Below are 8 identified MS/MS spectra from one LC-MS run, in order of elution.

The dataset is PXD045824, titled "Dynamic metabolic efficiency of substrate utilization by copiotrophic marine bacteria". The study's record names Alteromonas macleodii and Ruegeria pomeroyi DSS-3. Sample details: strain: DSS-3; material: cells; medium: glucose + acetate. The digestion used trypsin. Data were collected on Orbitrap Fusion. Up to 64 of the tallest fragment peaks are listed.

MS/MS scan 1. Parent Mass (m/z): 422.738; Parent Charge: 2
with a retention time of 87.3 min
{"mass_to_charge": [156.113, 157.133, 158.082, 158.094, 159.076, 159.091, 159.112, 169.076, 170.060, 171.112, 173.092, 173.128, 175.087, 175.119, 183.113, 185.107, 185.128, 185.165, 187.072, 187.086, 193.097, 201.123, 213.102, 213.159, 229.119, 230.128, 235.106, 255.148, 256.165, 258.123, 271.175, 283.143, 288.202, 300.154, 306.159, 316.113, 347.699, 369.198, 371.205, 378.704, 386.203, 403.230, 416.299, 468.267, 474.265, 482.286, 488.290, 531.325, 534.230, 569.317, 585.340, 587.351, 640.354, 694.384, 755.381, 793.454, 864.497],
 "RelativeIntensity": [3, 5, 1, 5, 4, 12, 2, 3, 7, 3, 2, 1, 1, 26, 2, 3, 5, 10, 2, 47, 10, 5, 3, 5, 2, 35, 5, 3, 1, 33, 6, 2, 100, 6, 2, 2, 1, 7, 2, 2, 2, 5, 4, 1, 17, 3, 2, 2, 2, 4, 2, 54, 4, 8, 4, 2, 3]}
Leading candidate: AWLADLR (secure)
Molecular formula: C39H61N11O10
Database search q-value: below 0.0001
Protein: RES domain-containing protein (SPO0902, Q5LV00)
Interpreted peaks: 157.13 [internal LA-CO], 158.09 [y1-NH3], 159.08 [internal AD-CO], 159.09 [imm. W], 175.12 [y1], 185.13 [internal LA], 187.07 [internal AD], 201.12 [internal DL-CO], 229.12 [internal DL], 230.13 [a2], 258.12 [b2], 271.18 [y2-NH3], 288.20 [y2], 300.15 [internal LAD], 371.21 [b3], 378.70 [y6-NH3++], 386.20 [y3-NH3], 403.23 [y3], 474.27 [y4], 587.35 [y5]

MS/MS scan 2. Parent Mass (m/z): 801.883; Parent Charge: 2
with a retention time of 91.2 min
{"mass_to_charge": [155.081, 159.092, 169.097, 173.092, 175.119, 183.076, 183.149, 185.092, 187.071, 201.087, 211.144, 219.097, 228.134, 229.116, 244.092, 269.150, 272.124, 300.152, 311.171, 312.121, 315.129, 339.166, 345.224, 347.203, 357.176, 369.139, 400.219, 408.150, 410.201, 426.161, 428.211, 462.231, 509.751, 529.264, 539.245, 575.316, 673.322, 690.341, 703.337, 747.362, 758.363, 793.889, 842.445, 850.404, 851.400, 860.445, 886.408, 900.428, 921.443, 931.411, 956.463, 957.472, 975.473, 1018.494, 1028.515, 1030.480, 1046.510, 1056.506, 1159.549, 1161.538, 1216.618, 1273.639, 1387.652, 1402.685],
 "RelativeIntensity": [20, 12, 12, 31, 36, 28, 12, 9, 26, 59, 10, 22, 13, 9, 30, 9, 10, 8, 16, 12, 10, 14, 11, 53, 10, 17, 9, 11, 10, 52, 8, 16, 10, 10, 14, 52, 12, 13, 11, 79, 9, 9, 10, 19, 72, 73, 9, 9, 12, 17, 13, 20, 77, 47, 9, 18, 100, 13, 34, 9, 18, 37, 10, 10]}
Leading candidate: EAEGGLADLGDLDTAR (secure)
Molecular formula: C65H107N19O28
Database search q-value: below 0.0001
Protein: Chromosome partition protein Smc (smc, Q5LNH7)
Interpreted peaks: 173.09 [a2], 175.12 [y1], 183.08 [b2-H2O], 187.07 [internal EG], 201.09 [b2], 228.13 [internal GGL], 229.12 [internal DL], 244.09 [internal EGG], 312.12 [b3-H2O], 315.13 [internal AEGG], 347.20 [y3], 357.18 [internal EGGL], 369.14 [b4-H2O], 426.16 [b5-H2O], 462.23 [y4], 539.25 [b6-H2O], 575.32 [y5], 690.34 [y6], 747.36 [y7], 860.45 [y8], 957.47 [y9-H2O], 975.47 [y9], 1046.51 [y10], 1216.62 [y12], 1273.64 [y13], 1402.69 [y14]

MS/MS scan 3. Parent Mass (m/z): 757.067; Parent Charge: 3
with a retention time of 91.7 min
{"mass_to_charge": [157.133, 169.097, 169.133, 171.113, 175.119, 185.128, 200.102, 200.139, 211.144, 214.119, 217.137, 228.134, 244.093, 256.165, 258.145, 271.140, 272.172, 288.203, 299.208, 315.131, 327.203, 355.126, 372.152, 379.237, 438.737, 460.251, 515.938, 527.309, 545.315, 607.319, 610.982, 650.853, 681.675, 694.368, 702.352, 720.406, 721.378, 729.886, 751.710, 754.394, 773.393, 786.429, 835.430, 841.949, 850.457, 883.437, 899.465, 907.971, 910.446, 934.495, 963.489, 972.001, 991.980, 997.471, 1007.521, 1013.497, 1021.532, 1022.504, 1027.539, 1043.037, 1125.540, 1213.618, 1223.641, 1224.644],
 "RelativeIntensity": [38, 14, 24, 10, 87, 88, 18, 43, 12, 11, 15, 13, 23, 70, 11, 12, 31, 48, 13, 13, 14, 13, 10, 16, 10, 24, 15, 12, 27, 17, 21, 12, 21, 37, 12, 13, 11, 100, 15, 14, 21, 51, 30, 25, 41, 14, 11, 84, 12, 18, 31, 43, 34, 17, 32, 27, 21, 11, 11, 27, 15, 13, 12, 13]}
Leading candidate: LAAAQDQIASAEAAAVKDVRDR (secure)
Molecular formula: C94H161N31O34
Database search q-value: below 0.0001
Protein: ATP synthase subunit b (atpF, Q5LNH2)
Interpreted peaks: 157.13 [a2], 171.11 [internal AV], 175.12 [y1], 185.13 [b2], 200.10 [internal AQ], 214.12 [internal AAA], 244.09 [internal QD], 256.17 [b3], 271.14 [internal AAQ], 299.21 [a4], 315.13 [internal AQD], 327.20 [b4], 372.15 [internal QDQ], 527.31 [y4-H2O], 545.32 [y4], 650.85 [y12++], 694.37 [y13++], 721.38 [y14-NH3++], 729.89 [y14++], 786.43 [y15++], 841.95 [y16-NH3++], 850.46 [y16++], 899.47 [y17-NH3++], 907.97 [y17++], 963.49 [y18-NH3++], 972.00 [y18++], 1007.52 [y19++], 1043.04 [y20++]

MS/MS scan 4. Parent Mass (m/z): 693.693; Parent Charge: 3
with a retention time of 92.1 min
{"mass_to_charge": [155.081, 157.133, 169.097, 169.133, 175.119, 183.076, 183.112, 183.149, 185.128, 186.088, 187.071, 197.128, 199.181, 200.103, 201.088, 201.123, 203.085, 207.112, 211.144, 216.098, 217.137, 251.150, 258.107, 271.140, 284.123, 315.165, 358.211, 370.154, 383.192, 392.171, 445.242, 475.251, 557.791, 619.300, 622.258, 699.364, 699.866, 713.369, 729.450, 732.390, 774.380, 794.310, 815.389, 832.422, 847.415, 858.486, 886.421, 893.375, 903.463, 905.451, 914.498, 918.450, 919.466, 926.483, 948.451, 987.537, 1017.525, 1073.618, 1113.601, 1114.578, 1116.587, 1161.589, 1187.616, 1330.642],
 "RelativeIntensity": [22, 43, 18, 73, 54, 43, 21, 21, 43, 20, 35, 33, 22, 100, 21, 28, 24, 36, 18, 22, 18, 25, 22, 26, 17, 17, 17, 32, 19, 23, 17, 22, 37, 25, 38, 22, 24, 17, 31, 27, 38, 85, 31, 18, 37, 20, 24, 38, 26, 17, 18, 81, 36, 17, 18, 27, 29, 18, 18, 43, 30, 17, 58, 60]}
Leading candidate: IATNVLHPLNIVGDTEGC[+57.0215]R (probable)
Molecular formula: C88H147N27O29S
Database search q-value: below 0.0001
Protein: 3-methylmercaptopropionyl-CoA dehydrogenase (SPO2915, Q5LPD3)
Interpreted peaks: 157.13 [a2], 175.12 [y1], 185.13 [b2], 315.17 [internal TNV], 383.19 [b4-NH3], 392.17 [y3], 622.26 [y5], 794.31 [y7], 893.38 [y8], 1073.62 [b10], 1330.64 [y12]
Apparently also in the isolation window: AQAEEEGIADILK (2+), giving 200.10 [b2], 271.14 [b3], 729.45 [y7], 987.54 [y9], 1187.62 [y11]

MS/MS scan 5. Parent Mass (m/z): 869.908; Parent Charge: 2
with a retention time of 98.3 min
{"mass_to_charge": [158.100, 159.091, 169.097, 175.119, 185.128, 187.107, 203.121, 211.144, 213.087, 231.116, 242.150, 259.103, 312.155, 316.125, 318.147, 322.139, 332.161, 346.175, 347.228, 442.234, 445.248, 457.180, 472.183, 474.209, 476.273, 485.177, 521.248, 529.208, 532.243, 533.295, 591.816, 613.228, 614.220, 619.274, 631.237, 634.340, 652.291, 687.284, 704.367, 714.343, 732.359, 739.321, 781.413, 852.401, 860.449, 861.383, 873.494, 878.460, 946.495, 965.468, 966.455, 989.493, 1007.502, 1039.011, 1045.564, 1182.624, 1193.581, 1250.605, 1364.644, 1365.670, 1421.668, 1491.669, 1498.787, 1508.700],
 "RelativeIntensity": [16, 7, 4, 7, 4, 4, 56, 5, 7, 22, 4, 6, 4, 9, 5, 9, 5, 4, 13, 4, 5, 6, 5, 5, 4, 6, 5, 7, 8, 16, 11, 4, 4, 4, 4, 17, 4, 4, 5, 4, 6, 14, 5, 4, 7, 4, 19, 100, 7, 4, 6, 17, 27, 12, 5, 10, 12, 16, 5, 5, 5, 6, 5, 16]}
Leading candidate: MVSGNGWEPFTGESLK (secure)
Molecular formula: C77H115N19O25S
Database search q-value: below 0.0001
Protein: LysM domain protein (SPO1062, Q5LUJ2)
Interpreted peaks: 159.09 [imm. W], 169.10 [internal VS-H2O], 187.11 [internal VS], 203.12 [a2], 231.12 [b2], 259.10 [internal SGN], 316.13 [internal SGNG], 318.15 [b3], 346.18 [internal PFT], 347.23 [y3], 472.18 [b5-NH3], 476.27 [y4], 529.21 [b6-NH3], 532.24 [internal PFTGE], 533.30 [y5], 619.27 [internal PFTGES], 634.34 [y6], 781.41 [y7], 860.45 [y8-H2O], 878.46 [y8], 989.49 [y9-H2O], 1007.50 [y9], 1193.58 [y10], 1250.61 [y11], 1364.64 [y12], 1421.67 [y13], 1491.67 [y14-NH3], 1508.70 [y14]

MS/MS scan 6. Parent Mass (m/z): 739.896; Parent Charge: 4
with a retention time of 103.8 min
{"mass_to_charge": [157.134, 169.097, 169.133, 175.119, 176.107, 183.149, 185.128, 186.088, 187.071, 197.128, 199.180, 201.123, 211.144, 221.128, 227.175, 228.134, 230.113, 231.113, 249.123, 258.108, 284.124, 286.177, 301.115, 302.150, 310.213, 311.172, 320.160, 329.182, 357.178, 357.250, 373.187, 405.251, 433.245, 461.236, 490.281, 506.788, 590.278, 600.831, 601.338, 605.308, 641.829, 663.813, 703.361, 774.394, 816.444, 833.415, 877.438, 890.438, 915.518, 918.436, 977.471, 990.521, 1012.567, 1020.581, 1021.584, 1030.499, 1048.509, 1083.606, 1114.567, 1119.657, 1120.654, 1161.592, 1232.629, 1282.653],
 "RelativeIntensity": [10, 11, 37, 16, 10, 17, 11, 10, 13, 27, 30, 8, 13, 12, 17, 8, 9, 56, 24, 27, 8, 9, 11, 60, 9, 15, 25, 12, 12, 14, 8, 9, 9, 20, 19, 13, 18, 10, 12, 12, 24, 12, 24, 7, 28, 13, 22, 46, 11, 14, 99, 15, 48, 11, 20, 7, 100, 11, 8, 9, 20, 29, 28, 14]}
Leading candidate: LLNGEVDYKSQAVNLTQAPVLLEGQEK (probable)
Molecular formula: C130H214N34O44
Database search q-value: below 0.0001
Protein: Oligopeptide ABC transporter, periplasmic oligopeptide-binding protein (SPO0706, Q5LVJ5)
Interpreted peaks: 199.18 [a2], 227.18 [b2], 461.24 [y4], 506.79 [y9++], 590.28 [y5], 703.36 [y6], 816.44 [y7], 915.52 [y8], 1012.57 [y9], 1083.61 [y10]

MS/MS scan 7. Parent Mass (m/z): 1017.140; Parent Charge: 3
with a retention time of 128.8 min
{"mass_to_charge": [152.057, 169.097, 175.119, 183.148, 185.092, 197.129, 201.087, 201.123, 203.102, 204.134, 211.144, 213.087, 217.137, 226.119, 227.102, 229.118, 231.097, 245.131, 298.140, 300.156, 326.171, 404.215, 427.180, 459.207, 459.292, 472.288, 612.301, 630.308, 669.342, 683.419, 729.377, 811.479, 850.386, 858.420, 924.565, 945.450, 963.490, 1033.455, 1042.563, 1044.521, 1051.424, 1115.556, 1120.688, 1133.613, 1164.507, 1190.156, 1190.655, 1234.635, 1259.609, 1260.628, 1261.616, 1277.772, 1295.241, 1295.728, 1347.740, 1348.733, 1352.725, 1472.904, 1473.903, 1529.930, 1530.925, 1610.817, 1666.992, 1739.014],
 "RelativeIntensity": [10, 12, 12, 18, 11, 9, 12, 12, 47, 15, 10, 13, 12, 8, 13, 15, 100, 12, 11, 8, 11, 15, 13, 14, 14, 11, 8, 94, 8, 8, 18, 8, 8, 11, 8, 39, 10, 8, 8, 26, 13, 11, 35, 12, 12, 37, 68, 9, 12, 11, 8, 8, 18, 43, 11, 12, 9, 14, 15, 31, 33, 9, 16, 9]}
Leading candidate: MLMTGEADMALLDLEGGDAAVSEVPEAEGK (probable)
Molecular formula: C127H209N31O49S3
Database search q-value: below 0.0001
Protein: LysM domain protein (SPO1062, Q5LUJ2)
Interpreted peaks: 204.13 [y2], 217.14 [a2], 245.13 [b2], 298.14 [internal PEA], 300.16 [internal LEG], 326.17 [internal EVP], 404.22 [y4], 427.18 [internal PEAE], 459.21 [b4-H2O], 612.30 [y6-H2O], 630.31 [y6], 729.38 [y7], 858.42 [y8], 945.45 [y9], 1044.52 [y10], 1051.42 [b10], 1115.56 [y11], 1164.51 [b11]
Apparently also in the isolation window: TEIDPLPAMAEAAAHGPVGVPVIQGAGLPLR (3+), giving 175.12 [y1], 231.10 [b2], 669.34 [b6], 683.42 [y7], 811.48 [y8], 924.57 [y9], 1120.69 [y11]

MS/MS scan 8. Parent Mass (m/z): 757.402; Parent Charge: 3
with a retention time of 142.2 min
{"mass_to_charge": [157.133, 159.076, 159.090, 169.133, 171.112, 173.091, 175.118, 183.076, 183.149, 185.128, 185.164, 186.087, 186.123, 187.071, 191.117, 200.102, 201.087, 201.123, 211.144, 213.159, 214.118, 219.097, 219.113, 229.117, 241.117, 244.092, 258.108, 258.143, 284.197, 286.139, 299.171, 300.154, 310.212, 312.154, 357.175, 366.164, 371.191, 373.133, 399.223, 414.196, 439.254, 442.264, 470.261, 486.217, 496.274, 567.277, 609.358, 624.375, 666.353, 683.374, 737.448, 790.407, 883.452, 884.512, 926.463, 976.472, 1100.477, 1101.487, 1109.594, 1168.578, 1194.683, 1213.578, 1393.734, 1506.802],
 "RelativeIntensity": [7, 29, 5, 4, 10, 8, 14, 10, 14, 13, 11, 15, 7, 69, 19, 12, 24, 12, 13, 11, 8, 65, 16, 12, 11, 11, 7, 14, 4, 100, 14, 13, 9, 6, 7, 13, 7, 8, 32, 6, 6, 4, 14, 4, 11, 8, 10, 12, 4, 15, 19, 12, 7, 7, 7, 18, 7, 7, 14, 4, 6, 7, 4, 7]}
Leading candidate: DAVLANVNEEIKPIVEGLFAE (secure)
Molecular formula: C102H164N24O34
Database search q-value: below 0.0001
Protein: TRAP dicarboxylate transporter, DctP subunit, putative (SPO1721, Q5LSP4)
Interpreted peaks: 157.13 [internal LA-CO], 159.08 [a2], 171.11 [internal AV], 183.15 [internal PI-CO], 185.13 [internal LA], 185.16 [internal VL-CO], 186.09 [internal AN], 186.12 [internal NV-CO], 187.07 [b2], 191.12 [internal FA-CO], 201.09 [y2-H2O], 201.12 [internal VE-CO], 211.14 [internal PI], 213.16 [internal VL], 214.12 [internal NV], 219.10 [y2], 219.11 [internal FA], 229.12 [internal VE], 244.09 [internal NE], 258.14 [a3], 284.20 [internal AVL], 286.14 [b3], 299.17 [internal LAN], 300.15 [internal EGL], 310.21 [internal PIV], 366.16 [y3], 373.13 [internal NEE], 399.22 [b4], 439.25 [internal PIVE], 442.26 [a5], 470.26 [b5], 486.22 [internal NEEI], 496.27 [internal PIVEG], 567.28 [b6-NH3], 609.36 [internal PIVEGL], 666.35 [b7-NH3], 683.37 [b7], 926.46 [b9], 1168.58 [b11], 1393.73 [b13], 1506.80 [b14]